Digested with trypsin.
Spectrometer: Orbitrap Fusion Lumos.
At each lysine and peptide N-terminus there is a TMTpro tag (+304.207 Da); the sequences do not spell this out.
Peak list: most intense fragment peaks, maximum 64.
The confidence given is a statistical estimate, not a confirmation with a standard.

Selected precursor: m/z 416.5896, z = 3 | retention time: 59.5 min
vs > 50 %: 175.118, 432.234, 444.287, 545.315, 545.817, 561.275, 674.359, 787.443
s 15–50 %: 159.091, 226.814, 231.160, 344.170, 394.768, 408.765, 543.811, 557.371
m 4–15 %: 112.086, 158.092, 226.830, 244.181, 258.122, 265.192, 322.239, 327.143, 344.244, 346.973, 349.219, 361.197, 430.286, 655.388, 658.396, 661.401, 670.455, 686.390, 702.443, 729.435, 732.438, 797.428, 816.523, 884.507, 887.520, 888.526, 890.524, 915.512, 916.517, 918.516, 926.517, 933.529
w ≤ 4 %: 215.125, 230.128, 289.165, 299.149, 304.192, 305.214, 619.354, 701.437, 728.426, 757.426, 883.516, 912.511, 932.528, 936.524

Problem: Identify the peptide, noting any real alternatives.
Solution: RILEAWR
Confidence: almost certain

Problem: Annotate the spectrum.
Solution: R-NH3 immonium at 112.086, y1-NH3 at 158.092, W immonium at 159.091, y1 at 175.118, int AW-CO at 230.128, b1^2+ at 231.160, int AW at 258.122, intact tag at 305.214, y2-NH3 at 344.170, b3^2+ at 344.244, y2 at 361.197, b4^2+ at 408.765, y3 at 432.234, b5^2+ at 444.287, b2-NH3 at 557.371, y4 at 561.275, b3-NH3 at 670.455, y5 at 674.359, y6 at 787.443, b4 at 816.523

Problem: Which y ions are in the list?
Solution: y1, y2, y3, y4, y5 and y6.

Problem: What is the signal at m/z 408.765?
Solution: The peak at m/z 408.765 is b4^2+: the first 4 residues (RILE), charge 2+.